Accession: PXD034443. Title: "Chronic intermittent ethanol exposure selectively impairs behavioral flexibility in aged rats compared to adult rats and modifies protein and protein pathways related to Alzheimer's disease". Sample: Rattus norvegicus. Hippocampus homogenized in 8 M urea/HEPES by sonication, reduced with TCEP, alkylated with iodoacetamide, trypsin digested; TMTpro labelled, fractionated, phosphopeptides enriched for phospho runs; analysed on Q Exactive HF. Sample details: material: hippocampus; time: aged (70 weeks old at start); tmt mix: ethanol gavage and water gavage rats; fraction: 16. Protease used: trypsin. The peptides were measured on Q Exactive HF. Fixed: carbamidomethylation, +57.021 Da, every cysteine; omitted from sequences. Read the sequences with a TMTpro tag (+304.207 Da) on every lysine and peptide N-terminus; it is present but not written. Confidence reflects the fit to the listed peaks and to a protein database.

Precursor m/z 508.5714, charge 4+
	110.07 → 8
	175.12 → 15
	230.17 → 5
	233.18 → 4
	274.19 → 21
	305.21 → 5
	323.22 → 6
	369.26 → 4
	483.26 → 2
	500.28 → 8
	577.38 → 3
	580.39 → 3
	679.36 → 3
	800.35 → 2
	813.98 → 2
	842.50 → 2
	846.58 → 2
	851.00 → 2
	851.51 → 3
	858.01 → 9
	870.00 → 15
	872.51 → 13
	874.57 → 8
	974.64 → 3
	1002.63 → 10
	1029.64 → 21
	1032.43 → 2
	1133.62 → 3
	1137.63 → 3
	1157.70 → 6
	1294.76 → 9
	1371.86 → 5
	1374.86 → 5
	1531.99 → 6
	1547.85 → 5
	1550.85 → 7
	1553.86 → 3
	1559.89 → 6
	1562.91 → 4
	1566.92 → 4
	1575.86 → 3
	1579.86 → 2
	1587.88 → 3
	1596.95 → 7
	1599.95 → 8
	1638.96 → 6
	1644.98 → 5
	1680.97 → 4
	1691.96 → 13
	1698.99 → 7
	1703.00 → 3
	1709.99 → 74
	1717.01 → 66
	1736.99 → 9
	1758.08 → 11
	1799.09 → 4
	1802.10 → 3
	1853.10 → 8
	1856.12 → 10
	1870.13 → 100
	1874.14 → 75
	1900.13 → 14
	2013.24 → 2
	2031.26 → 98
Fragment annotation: 110.07 = H immonium, 175.12 = y1, 274.19 = y2, 305.21 = intact tag, 369.26 = b1 2+, 483.26 = y4-NH3, 500.28 = y4, 846.58 = a2, 874.57 = b2, 974.64 = a3, 1002.63 = b3, 1029.64 = y6, 1157.70 = y7, 1294.76 = y8, 1531.99 = b5, 1758.08 = b7, 2031.26 = parent
Best hit: KHQPKPEVR
Conf.: firm, 99%
Modified residues: only the fixed ones; Formula: C73[13C]21H158N20[15N]6O22; Monoisotopic mass: 2030.2571 Da; Precursor mass error: -0.3 ppm; Intensity explained: 30%; Source protein: Zinc finger and BTB domain-containing protein 11 (Zbtb11, D3ZDP9); Location: 755-763